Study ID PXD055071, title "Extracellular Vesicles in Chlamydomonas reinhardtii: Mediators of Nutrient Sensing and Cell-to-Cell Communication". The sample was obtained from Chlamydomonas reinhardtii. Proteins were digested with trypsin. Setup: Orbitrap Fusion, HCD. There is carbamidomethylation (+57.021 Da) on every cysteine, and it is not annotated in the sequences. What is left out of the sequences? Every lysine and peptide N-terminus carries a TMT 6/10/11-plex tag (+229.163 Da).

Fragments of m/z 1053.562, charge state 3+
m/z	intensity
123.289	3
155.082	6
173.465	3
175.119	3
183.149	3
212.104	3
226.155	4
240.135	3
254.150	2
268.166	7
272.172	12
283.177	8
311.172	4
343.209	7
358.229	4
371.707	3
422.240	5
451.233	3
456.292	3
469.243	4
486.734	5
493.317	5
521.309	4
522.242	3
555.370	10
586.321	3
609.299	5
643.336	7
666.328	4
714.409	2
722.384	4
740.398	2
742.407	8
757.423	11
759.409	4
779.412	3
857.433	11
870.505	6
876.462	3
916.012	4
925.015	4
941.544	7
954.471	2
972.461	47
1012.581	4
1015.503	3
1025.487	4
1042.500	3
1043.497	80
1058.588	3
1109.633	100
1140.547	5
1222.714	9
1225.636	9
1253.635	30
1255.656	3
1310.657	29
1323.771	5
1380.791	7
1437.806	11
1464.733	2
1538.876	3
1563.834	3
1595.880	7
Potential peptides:
1. QGGGGGVDDAPLGPGVGTGGTIPAAISDVLAPR | 0.99
Modifications: only the fixed ones
Observed mass: 3157.664 Da
Residues the ladder does not order: P14-G15, G17-T18, S27-V29
Peak identities:
155.08: int(GP)
175.12: y_1
212.10: int(GPG)
240.14: int(PAA)
254.15: int(PGV)
268.17: int(PLG)
272.17: y_2
311.17: int(GPGV)
343.21: y_3
358.23: b_1
422.24: int(PLGPG)
456.29: y_4
469.24: int(PGVGTG)
521.31: int(PLGPGV)
586.32: b_5
643.34: b_6
714.41: a_7
740.40: y_7-NH3
742.41: b_7
757.42: y_7
857.43: b_8
870.51: y_8
916.01: y_20-H2O++
925.02: y_20++
941.54: y_9
972.46: b_9
1012.58: y_10
1015.50: a_10
1025.49: b_10-H2O
1043.50: b_10
1058.59: y_23++
1109.63: y_11
1140.55: b_11
1222.71: y_12
1225.64: a_12
1253.64: b_12
1310.66: b_13
1323.77: y_13
1380.79: y_14
1437.81: y_15
1464.73: b_15
1595.88: y_17